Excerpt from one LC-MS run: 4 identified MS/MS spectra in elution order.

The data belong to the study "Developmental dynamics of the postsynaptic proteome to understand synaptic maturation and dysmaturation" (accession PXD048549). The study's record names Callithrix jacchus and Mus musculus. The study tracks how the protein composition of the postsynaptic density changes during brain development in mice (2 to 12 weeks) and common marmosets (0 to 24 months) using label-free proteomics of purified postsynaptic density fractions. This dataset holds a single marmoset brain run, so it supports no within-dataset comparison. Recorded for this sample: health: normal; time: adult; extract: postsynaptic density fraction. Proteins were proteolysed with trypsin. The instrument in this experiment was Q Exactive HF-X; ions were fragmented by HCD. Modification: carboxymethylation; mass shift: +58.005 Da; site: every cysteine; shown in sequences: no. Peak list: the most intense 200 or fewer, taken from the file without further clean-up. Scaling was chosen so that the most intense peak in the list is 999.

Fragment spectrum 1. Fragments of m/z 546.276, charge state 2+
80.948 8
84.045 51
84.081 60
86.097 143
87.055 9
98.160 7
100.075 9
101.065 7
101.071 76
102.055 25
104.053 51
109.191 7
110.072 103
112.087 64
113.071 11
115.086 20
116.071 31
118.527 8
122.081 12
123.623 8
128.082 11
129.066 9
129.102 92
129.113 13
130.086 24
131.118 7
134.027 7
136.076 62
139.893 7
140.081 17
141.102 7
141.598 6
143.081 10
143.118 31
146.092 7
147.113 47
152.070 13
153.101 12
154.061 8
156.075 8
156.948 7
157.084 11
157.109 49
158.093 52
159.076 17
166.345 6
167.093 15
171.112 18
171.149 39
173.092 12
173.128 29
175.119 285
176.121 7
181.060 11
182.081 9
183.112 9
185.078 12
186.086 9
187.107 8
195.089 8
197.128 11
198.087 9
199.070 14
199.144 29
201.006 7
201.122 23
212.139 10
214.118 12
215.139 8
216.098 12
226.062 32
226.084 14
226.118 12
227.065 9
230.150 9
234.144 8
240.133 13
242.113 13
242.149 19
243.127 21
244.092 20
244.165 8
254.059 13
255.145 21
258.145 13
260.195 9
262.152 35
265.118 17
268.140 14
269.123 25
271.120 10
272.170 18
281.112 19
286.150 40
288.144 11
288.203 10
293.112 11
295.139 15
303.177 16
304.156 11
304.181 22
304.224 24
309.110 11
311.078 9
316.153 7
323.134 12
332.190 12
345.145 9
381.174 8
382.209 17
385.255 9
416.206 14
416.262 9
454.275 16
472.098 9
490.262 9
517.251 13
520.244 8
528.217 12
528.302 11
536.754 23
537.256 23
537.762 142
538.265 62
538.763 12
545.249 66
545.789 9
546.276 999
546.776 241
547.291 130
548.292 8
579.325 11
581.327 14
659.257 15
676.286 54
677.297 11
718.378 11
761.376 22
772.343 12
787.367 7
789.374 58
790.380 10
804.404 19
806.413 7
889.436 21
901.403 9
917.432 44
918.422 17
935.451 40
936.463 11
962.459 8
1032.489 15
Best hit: RMQEMLQR
Confidence in the match: near certain
Bonds covered: 6 of 7
Fragment assignments: 175.119 (y1) | 303.177 (y2) | 416.262 (y3) | 804.404 (y6) | 935.451 (y7) | 416.206 (b3) | 676.286 (b5) | 789.374 (b6) | 917.432 (b7) | 157.109 (y1-H2O) | 158.093 (y1-NH3) | 286.150 (y2-NH3) | 787.367 (y6-NH3) | 918.422 (y7-NH3) | 271.120 (b2-NH3) | 528.217 (b4-NH3) | 659.257 (b5-NH3) | 772.343 (b6-NH3) | 129.113 (a1) | 761.376 (a6) | 889.436 (a7) | 537.762 (p-NH3²⁺) | 546.276 (p²⁺) | 84.045 (Imm-E-H2O) | 86.097 (Imm-L/I) | 101.071 (Imm-Q) | 102.055 (Imm-E) | 104.053 (Imm-M) | 112.087 (Imm-R-NH3) | 176.121 (y1 isotope) | 538.265 (p-NH3²⁺ isotope) | 538.763 (p-NH3²⁺ 2nd isotope) | 546.776 (p²⁺ isotope) | 790.380 (b6 isotope)

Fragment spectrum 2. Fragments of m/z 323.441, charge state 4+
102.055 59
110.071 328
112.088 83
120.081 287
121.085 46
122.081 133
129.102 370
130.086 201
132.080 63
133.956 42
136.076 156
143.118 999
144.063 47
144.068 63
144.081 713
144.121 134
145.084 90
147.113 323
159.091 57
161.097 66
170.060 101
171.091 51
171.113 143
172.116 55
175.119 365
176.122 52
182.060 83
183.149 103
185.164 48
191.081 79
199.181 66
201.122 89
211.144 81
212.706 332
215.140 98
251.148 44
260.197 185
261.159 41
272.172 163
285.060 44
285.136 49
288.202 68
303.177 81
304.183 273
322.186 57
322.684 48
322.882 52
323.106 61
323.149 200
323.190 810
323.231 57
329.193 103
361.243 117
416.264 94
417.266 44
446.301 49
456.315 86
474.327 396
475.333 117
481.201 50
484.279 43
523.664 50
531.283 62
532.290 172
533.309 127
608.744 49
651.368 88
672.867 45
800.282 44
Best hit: RFPLHPLTGPR
Confidence in the match: near certain
Bonds covered: 6 of 10
Fragment assignments: 175.119 (y1) | 272.172 (y2) | 329.193 (y3) | 304.183 (b2) | 201.122 (b3²⁺) | 651.368 (b5) | 144.081 (b2-NH3²⁺) | 110.071 (Imm-H) | 112.088 (Imm-R-NH3) | 120.081 (Imm-F) | 121.085 (Imm-F isotope) | 176.122 (y1 isotope)

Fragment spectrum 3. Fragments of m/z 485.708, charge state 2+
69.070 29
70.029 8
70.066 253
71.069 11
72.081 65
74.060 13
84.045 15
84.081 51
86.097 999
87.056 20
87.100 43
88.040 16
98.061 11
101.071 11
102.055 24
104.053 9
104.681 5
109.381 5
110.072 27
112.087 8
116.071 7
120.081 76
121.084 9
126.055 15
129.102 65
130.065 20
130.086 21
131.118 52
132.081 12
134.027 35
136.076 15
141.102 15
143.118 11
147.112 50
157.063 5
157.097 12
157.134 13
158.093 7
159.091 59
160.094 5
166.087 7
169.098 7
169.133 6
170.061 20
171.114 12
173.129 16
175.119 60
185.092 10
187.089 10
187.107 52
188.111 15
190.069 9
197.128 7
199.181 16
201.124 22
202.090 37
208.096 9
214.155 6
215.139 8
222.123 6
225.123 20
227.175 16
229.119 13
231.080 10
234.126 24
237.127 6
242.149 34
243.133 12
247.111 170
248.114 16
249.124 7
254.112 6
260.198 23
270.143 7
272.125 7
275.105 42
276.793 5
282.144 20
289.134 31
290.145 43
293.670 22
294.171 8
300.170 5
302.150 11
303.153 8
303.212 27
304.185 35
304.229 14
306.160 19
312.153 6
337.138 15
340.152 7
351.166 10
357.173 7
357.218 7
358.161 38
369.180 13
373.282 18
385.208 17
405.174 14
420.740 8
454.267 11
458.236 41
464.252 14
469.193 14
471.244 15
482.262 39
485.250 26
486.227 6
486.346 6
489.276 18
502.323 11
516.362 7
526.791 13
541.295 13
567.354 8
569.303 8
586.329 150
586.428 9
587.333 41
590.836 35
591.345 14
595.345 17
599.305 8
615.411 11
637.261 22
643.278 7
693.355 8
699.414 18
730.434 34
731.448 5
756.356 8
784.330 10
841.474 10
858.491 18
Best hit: WFTMDDR
Confidence in the match: very likely
Bonds covered: 5 of 6
Fragment assignments: 175.119 (y1) | 290.145 (y2) | 405.174 (y3) | 637.261 (y5) | 784.330 (y6) | 158.093 (y1-NH3) | 306.160 (a2) | 74.060 (Imm-T) | 88.040 (Imm-D) | 104.053 (Imm-M) | 112.087 (Imm-R-NH3) | 120.081 (Imm-F) | 159.091 (Imm-W) | 121.084 (Imm-F isotope) | 160.094 (Imm-W isotope)
Probably mixed in: IQDIEILK, charge 2, m/z 486.29; its peaks: 147.112 (y1) | 242.149 (b2) | 260.198 (y2) | 373.282 (y3) | 502.323 (y4) | 599.305 (b5) | 615.411 (y5) | 730.434 (y6) | 858.491 (y7)

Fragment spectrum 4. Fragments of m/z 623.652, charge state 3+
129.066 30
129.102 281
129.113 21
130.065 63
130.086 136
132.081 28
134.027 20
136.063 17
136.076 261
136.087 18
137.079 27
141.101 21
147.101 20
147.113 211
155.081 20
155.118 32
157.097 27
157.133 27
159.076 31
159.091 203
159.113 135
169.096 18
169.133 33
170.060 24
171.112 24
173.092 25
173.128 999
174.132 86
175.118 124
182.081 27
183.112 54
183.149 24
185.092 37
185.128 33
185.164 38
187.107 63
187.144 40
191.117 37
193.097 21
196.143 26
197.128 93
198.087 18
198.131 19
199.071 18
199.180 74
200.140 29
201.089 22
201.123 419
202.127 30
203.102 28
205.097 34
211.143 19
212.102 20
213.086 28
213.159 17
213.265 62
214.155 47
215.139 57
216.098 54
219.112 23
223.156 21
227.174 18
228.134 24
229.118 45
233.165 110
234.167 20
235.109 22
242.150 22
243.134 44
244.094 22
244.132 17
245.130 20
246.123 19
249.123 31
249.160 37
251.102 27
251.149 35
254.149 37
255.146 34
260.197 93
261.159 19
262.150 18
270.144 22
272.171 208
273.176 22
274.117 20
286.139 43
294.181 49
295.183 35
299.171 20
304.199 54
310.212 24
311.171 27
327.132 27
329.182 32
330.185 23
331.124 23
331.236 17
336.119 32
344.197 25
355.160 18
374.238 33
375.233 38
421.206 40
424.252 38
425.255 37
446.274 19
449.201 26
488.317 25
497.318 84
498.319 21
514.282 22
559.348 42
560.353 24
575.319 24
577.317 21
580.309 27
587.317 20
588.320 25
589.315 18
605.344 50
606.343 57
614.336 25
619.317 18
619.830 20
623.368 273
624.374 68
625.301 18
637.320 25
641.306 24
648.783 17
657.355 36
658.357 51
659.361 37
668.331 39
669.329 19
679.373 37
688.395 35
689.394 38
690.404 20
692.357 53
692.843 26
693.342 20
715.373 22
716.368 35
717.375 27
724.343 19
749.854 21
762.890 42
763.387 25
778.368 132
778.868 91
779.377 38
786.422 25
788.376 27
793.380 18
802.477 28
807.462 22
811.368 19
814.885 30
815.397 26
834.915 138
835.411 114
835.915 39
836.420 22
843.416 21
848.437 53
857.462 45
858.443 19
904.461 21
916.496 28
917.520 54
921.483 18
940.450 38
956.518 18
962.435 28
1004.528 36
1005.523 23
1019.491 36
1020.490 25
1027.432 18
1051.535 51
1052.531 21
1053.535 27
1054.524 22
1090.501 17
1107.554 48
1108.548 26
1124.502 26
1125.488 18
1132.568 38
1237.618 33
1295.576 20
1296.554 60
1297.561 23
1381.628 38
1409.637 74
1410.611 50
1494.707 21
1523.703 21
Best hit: TVIGDYLGERDEFNIK
Confidence in the match: very likely
Bonds covered: 10 of 15
Source protein: Cytohesin 3 (CYTH3, A0A5F4WC66)
Protein positions: 112-127
Fragment assignments: 147.113 (y1) | 260.197 (y2) | 374.238 (y3) | 261.159 (y4²⁺) | 921.483 (y7) | 1107.554 (y9) | 692.357 (y11²⁺) | 749.854 (y12²⁺) | 778.368 (y13²⁺) | 834.915 (y14²⁺) | 201.123 (b2) | 129.102 (y1-H2O) | 130.086 (y1-NH3) | 904.461 (y7-NH3) | 1090.501 (y9-NH3) | 183.112 (b2-H2O) | 173.128 (a2) | 286.139 (int(IGD)) | 336.119 (int(GDY)) | 449.201 (int(IGDY)) | 129.113 (Imm-R) | 136.076 (Imm-Y) | 137.079 (Imm-Y isotope) | 174.132 (a2 isotope) | 202.127 (b2 isotope) | 778.868 (y13²⁺ isotope) | 835.411 (y14²⁺ isotope) | 835.915 (y14²⁺ 2nd isotope) | 836.420 (y14²⁺ 3rd isotope) | 1108.548 (y9 isotope)
Probably mixed in: LSQDLEALLSR, charge 2, m/z 622.85; its peaks: 175.118 (y1) | 262.150 (y2) | 329.182 (b3) | 375.233 (y3) | 488.317 (y4) | 688.395 (y6)